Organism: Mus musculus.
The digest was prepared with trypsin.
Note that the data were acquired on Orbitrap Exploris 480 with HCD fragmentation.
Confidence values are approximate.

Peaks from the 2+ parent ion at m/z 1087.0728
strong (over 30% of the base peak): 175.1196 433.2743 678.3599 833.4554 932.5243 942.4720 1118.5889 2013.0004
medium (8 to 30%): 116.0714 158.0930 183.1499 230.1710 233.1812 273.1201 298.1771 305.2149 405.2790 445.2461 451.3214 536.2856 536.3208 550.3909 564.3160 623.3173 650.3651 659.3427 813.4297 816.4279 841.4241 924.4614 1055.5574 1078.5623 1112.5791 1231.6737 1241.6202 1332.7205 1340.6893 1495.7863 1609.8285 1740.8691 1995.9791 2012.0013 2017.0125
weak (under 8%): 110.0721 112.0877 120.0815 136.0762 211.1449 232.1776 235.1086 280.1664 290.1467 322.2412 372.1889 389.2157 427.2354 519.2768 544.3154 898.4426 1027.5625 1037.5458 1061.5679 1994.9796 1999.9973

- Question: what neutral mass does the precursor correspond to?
  2172.131 Da. Working: subtract the proton mass 1.00728 from the m/z, then multiply by 2.

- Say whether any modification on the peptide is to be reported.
  Yes, it has a TMTpro tag on the N-terminus.

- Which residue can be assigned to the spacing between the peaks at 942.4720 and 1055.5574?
  The observed gap, 113.0854, agrees with the residue mass of leucine or isoleucine (L/I), 113.0841.

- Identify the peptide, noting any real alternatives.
  [+304.2071]-QMNYTIGEVPISFVDR, confident

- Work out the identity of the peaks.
  175.12,y1 +R
290.15,y2 +D
389.22,y3 +V
536.29,y4 +F
623.32,y5 +S
833.46,y7 +PI
932.52,y8 +V
1061.57,y9 +E
1118.59,y10 +G
1231.67,y11 +I
1332.72,y12 +T
1495.79,y13 +Y
1609.83,y14 +N
1740.87,y15 +M
433.27,b1 +[+304.2071]-Q
564.32,b2 +M
678.36,b3 +N
841.42,b4 +Y
942.47,b5 +T
1055.56,b6 +I
1112.58,b7 +G
1241.62,b8 +E
1340.69,b9 +V
158.09,y1-NH3
273.12,y2-NH3
372.19,y3-NH3
816.43,y7-NH3
924.46,b5-H2O
1037.55,b6-H2O
405.28,a1
536.32,a2
650.37,a3
813.43,a4
1027.56,a6
1078.56,precursor-NH3++
183.15,int. PI-CO
211.14,int. PI
235.11,int. SF
280.17,int. PIS-H2O
298.18,int. PIS
445.25,int. PISF
544.32,int. PISFV
659.34,int. PISFVD
112.09,R-NH3 immonium
120.08,F immonium
136.08,Y immonium
305.21,tag ion

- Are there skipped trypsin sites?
  Count: 0.

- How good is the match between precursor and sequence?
  Computed m/z 1087.0678, giving +4.6 ppm error.

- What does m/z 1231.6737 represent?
  The peak at m/z 1231.6737 is assigned to y11, which represents the last 11 residues (IGEVPISFVDR), charge 1+.

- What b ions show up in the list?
  b1, b2, b3, b4, b5, b6, b7, b8 and b9.